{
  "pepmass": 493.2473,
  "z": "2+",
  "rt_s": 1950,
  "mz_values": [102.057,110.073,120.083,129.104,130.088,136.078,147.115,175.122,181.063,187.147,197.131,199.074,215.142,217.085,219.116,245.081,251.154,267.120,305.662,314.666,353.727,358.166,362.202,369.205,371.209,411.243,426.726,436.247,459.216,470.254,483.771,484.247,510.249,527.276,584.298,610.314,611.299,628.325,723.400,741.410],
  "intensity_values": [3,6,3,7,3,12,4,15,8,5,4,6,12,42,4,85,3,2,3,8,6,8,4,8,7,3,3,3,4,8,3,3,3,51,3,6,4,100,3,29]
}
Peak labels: [(175.122, "y(1) +R"), (369.205, "y(3) +GH"), (470.254, "y(4) +T"), (527.276, "y(5) +G"), (628.325, "y(6) +T"), (314.666, "y(6) 2+"), (741.410, "y(7) +I"), (371.209, "y(7) 2+"), (245.081, "b(2) +DE"), (358.166, "b(3) +I"), (459.216, "b(4) +T"), (510.249, "y(5)-NH3"), (610.314, "y(6)-H2O"), (611.299, "y(6)-NH3"), (305.662, "y(6)-H2O 2+"), (723.400, "y(7)-H2O"), (362.202, "y(7)-H2O 2+"), (426.726, "y(8)-H2O 2+"), (217.085, "a(2)"), (187.147, "IT-CO internal"), (197.131, "IT-H2O internal"), (215.142, "IT internal"), (102.057, "immonium E"), (110.073, "immonium H")]
Suggested sequence: DEITGTGHR
ID confidence: 0.99
Also possible: none found
Elemental formula: C39H64N14O16 | Calculated monoisotopic mass: 984.4625 Da | Precursor mass error: +17.8 ppm | Matched intensity: 85% | Cleavages seen: 6 of 8 | Precursor neutral mass: 984.480 Da | Cleavage: one end was not made by the enzyme

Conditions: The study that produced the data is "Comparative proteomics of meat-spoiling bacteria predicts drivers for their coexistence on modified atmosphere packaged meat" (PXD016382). Cleavage enzyme: trypsin. Instrument: Q Exactive HF-X, HCD.